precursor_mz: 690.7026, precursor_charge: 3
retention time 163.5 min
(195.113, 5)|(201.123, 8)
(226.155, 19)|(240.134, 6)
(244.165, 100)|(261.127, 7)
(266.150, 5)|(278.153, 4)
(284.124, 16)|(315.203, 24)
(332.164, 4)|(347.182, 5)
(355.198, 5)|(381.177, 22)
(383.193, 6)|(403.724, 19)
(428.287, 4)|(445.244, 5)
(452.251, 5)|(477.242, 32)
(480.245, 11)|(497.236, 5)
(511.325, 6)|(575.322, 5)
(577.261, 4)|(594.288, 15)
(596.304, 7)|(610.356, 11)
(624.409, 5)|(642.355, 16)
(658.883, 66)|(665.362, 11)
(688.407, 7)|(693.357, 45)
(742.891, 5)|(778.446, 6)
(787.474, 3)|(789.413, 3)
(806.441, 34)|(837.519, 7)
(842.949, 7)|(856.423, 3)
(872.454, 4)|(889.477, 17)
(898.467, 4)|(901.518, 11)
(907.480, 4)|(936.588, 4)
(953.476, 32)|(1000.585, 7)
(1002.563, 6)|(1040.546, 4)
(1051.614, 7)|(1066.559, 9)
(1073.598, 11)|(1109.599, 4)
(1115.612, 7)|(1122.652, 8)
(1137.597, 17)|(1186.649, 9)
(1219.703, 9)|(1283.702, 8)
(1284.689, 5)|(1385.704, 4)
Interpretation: GTVQSIVTIQRPFSMFMK
Estimated confidence: possible
Peak labels:
m/z 240.134: b3-H2O
m/z 261.127: y2-NH3
m/z 278.153: y2
m/z 693.357: y11++
m/z 742.891: y12++
m/z 842.949: y14++
m/z 898.467: y15-NH3++
m/z 1385.704: y11

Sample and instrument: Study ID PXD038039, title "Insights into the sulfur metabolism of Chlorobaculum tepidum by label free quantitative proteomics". The biological source of the sample is Chlorobaculum tepidum TLS. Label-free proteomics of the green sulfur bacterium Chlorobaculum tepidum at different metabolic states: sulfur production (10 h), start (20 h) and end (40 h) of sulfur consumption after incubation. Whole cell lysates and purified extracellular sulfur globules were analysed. Conditions of this sample: material: whole cell lysate; time: 20 hours post incubation. For digestion, trypsin was used. Fragmented by HCD.